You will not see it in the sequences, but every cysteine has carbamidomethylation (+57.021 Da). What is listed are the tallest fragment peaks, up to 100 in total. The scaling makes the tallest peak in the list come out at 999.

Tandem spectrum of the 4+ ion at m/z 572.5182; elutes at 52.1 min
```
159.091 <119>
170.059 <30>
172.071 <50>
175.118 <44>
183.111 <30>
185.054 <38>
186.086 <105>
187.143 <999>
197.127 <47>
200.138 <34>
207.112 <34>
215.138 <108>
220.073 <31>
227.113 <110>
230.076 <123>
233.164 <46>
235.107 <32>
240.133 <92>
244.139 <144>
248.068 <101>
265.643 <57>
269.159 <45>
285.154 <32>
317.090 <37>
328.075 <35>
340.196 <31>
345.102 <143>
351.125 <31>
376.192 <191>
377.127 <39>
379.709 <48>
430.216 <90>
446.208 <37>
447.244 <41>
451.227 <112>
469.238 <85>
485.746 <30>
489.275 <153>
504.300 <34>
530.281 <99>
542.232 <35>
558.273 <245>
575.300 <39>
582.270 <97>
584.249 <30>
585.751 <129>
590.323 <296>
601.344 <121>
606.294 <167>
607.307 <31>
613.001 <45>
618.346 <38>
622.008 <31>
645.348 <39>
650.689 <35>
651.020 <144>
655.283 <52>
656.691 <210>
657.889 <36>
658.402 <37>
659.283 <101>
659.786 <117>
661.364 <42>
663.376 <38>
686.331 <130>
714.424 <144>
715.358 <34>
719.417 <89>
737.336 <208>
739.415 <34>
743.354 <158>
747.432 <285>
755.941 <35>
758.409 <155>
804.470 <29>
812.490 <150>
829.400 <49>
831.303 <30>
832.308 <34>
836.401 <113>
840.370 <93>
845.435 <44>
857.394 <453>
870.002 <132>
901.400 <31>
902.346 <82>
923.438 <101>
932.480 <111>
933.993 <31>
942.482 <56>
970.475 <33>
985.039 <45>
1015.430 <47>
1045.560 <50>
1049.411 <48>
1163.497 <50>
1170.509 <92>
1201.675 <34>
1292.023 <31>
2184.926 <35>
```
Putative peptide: SRWQQGNIFSCSVMHEALH
How sure: 0.99
PTMs: only the fixed ones | Chemical formula: C98H147N31O29S2 | Monoisotopic mass: 2286.0422 Da | Matched intensity: 36% | Bond coverage: 16 of 18
Assignments: 159.091 [W immonium], 227.113 [b2-NH3+], 244.139 [b2+], 269.159 [y2+], 285.154 [internal-GNI], 340.196 [y3+], 430.216 [b3+], 451.227 [y4-H2O+], 469.238 [y4+], 485.746 [b8++], 530.281 [a4+], 542.232 [y9++], 558.273 [b4+], 585.751 [y10++], 606.294 [y5+], 659.283 [y11++], 659.786 [y11++ iso1], 686.331 [b5+], 715.358 [a6+], 737.336 [y6+], 743.354 [b6+], 829.400 [a7+], 836.401 [y7+], 840.370 [b7-NH3+], 857.394 [b7+], 901.400 [b15-NH3++], 923.438 [y8+], 942.482 [a8+], 970.475 [b8+], 1170.509 [y10+]

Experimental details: Derived from Homo sapiens. Sample details: material: urine; method: MStern blot, Q Exactive, 75 min gradient, DDA. The technique used to fragment the peptides was HCD.